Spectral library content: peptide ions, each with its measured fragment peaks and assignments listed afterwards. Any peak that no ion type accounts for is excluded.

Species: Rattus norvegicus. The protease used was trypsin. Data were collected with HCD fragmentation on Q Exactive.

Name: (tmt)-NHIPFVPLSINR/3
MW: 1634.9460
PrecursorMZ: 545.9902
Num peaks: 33
110.071 104 imm(H)
120.081 101 imm(F)
175.118 79 y1
183.149 112 IP-28 internal
201.122 21 LS internal
211.143 63 IP internal
217.133 403 PF-28 internal
230.169 92 whole tag
241.139 121 b2(2+)
245.128 387 PF internal
272.135 56 y2-17
280.164 19 PLS-18 internal
297.681 169 b3(2+)
298.175 34 PLS internal
344.213 250 b1
346.208 32 b4(2+)
350.210 33 y6(2+)
402.245 18 y3
419.741 58 b5(2+)
453.276 267 a2
481.271 919 b2
489.276 173 y4
525.304 19 PLSIN internal
566.362 130 a3
594.355 512 b3
602.362 123 y5
681.405 34 y6-18
682.386 84 y6-17
699.413 999 y6
798.481 127 y7
838.481 53 b5
945.549 82 y8
1042.604 231 y9
How sure: confident

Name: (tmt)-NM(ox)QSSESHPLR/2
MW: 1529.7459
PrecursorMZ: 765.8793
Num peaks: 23
110.072 53 imm(H)
157.108 11 y1-18
175.119 116 y1
230.170 89 whole tag
271.178 10 y2-17
316.218 101 a1
344.213 65 b1
368.229 70 y3-17
385.256 63 y3
427.249 19 b2-64
505.290 11 y4-17
522.313 20 y4
555.309 16 b3-64
609.347 75 y5
642.341 13 b4-64
733.880 999 precursor-64(2+)
825.417 11 y7
858.414 68 b6-64
912.450 38 y8
945.441 66 b7-64
1040.508 21 y9
1082.500 43 b8-64
1123.540 50 y10-64
How sure: confident

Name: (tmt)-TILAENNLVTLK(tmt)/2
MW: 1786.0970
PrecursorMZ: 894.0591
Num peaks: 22
230.170 999 whole tag
303.223 183 a1
331.218 442 b1
376.275 713 y1
416.307 40 a2
426.291 39 b2-18
444.301 469 b2
489.359 221 y2
557.386 342 b3
590.407 287 y3
628.422 194 b4
689.474 74 y4
729.470 40 a5
757.464 167 b5
802.552 33 y5
916.605 49 y6
985.546 139 b7
1030.646 106 y7
1098.629 51 b8
1159.682 40 y8
1230.722 39 y9
1281.733 51 b10-17
How sure: confident